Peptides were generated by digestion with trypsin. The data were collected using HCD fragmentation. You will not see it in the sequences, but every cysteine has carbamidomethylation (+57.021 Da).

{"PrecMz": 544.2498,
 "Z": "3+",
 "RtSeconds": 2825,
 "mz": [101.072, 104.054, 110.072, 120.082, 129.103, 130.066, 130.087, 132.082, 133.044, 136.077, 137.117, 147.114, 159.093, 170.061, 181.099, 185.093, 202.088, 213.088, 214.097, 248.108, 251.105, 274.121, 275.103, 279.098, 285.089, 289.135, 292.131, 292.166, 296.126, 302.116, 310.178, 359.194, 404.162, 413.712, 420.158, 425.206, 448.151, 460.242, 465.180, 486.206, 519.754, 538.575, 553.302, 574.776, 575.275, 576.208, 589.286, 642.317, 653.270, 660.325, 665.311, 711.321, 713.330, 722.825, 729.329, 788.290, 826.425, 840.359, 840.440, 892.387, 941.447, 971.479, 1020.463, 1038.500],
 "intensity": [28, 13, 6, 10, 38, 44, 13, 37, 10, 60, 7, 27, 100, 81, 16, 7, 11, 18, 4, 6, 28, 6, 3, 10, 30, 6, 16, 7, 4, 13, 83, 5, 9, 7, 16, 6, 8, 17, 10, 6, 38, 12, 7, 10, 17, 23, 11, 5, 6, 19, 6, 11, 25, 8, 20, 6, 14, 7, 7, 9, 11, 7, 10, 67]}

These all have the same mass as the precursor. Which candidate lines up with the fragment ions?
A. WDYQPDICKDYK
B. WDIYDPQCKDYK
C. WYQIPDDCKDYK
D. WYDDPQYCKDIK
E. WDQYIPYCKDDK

A, i.e. WDYQPDICKDYK.

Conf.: very strong, 99%
Peak annotations:
101.07 imm Q
129.10 y1-H2O
130.09 y1-NH3
133.04 imm C(cam)
136.08 imm Y
147.11 y1
159.09 imm W
185.09 int(PD-CO)
213.09 int(PD)
251.11 int(DY-CO)
274.12 a2
279.10 int(DY)
289.14 int(CK)
292.13 int(YQ)
292.17 y2-H2O
302.12 b2
310.18 y2
404.16 int(CKD)
413.71 y6²⁺
425.21 y3
465.18 b3
486.21 int(PDIC)
519.75 y8²⁺
538.58 precursor-NH3³⁺
553.30 y4
574.78 y9-H2O²⁺
575.28 y9-NH3²⁺
576.21 b4-NH3
665.31 y10²⁺
713.33 y5
722.83 y11²⁺
729.33 int(PDICKD)
788.29 b6-NH3
826.43 y6
941.45 y7
1038.50 y8